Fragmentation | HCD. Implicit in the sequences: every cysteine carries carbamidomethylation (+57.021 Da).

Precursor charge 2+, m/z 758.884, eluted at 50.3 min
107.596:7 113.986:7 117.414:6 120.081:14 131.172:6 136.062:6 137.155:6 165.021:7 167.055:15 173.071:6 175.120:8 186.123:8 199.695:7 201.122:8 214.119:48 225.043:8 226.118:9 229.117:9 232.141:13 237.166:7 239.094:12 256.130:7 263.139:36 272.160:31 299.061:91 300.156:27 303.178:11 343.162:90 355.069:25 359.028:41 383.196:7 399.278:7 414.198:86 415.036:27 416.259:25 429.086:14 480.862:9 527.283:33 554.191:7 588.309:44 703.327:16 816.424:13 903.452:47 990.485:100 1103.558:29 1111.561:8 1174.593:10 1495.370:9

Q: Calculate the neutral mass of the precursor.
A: 1515.753 Da; that is (m/z − 1.00728) times 2.

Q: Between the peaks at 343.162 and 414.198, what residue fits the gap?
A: Taking the difference yields 71.036, in agreement with alanine (A), residue mass 71.037.

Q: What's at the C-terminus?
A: Arginine [R].

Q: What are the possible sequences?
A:
- [+43.0058]-AVEALSSLDGDLAGR (0.99)

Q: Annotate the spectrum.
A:
* 175.120 = y1
* 186.123 = a2
* 201.122 = internal LS
* 214.119 = b2
* 229.117 = internal VE
* 232.141 = y2
* 272.160 = internal ALS
* 300.156 = internal VEA
* 303.178 = y3
* 343.162 = b3
* 414.198 = b4
* 416.259 = y4
* 527.283 = b5
* 588.309 = y6
* 703.327 = y7
* 816.424 = y8
* 903.452 = y9
* 990.485 = y10
* 1103.558 = y11
* 1174.593 = y12

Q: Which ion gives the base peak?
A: The peak at m/z 990.485 comes from y10, that is, the last 10 residues (SSLDGDLAGR), charge 1+.

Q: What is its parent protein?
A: Creatine kinase B-type (CKB, P12277), residues 158 to 172.

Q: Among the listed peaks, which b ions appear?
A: b2, b3, b4 and b5.